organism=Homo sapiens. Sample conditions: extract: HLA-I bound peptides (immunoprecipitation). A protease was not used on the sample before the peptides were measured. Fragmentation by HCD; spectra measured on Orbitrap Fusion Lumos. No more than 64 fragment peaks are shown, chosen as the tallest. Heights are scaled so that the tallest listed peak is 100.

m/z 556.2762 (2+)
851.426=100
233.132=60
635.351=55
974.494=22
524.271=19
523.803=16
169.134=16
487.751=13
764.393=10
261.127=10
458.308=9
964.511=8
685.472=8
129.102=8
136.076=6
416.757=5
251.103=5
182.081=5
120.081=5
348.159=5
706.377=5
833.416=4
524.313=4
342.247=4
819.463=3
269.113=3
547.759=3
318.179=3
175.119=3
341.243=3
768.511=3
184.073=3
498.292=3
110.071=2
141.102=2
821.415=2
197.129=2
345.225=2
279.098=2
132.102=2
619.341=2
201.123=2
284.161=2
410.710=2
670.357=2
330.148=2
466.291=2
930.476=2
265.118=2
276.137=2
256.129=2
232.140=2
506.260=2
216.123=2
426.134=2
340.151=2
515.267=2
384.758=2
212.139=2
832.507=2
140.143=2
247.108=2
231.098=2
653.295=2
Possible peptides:
- M[+15.9949]ISEPRISY (99%)
Elemental formula: C48H78N12O16S; Monoisotopic mass: 1110.5379 Da; Precursor error: -0.1 ppm; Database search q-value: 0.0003; Species: Homo sapiens; Residues the ladder does not order: P5-I7
Fragment assignments: 851.426 (y7), 233.132 (a2), 635.351 (y5), 764.393 (y6), 261.127 (b2), 964.511 (y8), 136.076 (immonium Y), 251.103 (y2-H2O), 182.081 (y1), 348.159 (b3), 833.416 (y7-H2O), 269.113 (y2), 547.759 (p-NH3^2), 318.179 (y5^2), 197.129 (b2-CH4SO), 201.123 (internal-IS), 284.161 (b3-CH4SO), 330.148 (b3-H2O), 930.476 (b8)